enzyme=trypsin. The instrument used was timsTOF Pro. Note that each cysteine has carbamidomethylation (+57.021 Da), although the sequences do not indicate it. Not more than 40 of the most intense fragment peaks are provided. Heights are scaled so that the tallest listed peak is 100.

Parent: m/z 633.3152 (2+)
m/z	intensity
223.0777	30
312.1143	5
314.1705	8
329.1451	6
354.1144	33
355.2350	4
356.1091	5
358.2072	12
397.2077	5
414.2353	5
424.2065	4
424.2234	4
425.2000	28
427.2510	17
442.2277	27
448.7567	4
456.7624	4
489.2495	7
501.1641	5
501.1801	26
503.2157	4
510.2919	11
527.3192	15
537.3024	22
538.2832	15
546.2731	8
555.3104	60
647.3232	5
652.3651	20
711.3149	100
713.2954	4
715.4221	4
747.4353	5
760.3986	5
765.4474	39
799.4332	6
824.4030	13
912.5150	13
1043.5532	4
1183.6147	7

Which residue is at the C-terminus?
Methionine (M).

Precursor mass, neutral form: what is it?
Taking the proton mass 1.00728 off the m/z and then multiplying by 2 gives 1264.616 Da.

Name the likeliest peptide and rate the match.
QAELLPIFMGM[Oxidation]
Est. probability: 0.95

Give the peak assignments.
y6+ 711.31, b5+ 555.31, b7+ 765.45, y3+ 354.11, y2+ 223.08, b4-NH3+ 425.20, b4+ 442.23, y4+ 501.18, b5-H2O+ 537.30, b6+ 652.37, int(AELL) 427.25, b5-NH3+ 538.28, a5+ 527.32, y7+ 824.40, b8+ 912.52, int(PIFMG) 546.27, int(AEL) 314.17, int(PIFM) 489.25, b3+ 329.15, a4+ 414.24, b3-NH3+ 312.11, y6-CH4SO+ 647.32, y7-CH4SO+ 760.40, b7-H2O+ 747.44, b9+ 1043.55, b4-H2O+ 424.22

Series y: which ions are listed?
y2, y3, y4, y6 and y7.

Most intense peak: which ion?
The peak at m/z 711.3149 is the ion y6+, which here means the last 6 residues (PIFMGM), charge 1+.